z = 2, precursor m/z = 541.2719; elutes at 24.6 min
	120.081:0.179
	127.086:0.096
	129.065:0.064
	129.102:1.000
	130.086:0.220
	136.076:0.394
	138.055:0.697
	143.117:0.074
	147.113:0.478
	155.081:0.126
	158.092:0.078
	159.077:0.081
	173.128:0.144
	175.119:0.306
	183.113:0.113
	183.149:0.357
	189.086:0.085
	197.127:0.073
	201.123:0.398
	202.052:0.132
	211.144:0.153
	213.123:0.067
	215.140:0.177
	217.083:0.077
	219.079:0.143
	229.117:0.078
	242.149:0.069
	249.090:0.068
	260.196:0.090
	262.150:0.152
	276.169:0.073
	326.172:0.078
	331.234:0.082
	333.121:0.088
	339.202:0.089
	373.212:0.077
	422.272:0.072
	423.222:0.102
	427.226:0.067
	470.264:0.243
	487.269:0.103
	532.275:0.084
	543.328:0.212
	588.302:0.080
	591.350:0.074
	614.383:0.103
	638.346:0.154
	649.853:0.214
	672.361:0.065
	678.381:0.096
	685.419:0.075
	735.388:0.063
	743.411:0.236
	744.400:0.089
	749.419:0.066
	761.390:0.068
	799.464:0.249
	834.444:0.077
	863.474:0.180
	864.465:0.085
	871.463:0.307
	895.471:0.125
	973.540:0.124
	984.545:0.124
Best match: AM(ox)NASLM(ox)ALK (confident)
Modified residues: oxidation on M2 and oxidation on M7; Calculated mass: 1080.5308 Da; Mass error: -1.4 ppm; Explained intensity: 28%; Cleavages seen: 7 of 9; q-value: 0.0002; Observed mass: 1080.529 Da; Order not fixed by the main ion series: A1-M2, L6-M7
Peak labels:
129.102  y1-H2O
130.086  y1-NH3
147.113  y1
155.081  b2-CH4SO
219.079  b2
260.196  y2
331.234  y3
333.121  b3
591.350  y5
614.383  y6-CH4SO
678.381  y6
685.419  y7-CH4SO
749.419  y7
799.464  y8-CH4SO

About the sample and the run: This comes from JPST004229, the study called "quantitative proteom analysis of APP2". The analysed material came from Arabidopsis thaliana. Protein cleavage by trypsin. The spectra come from Orbitrap Exploris 480, and fragmentation was by HCD.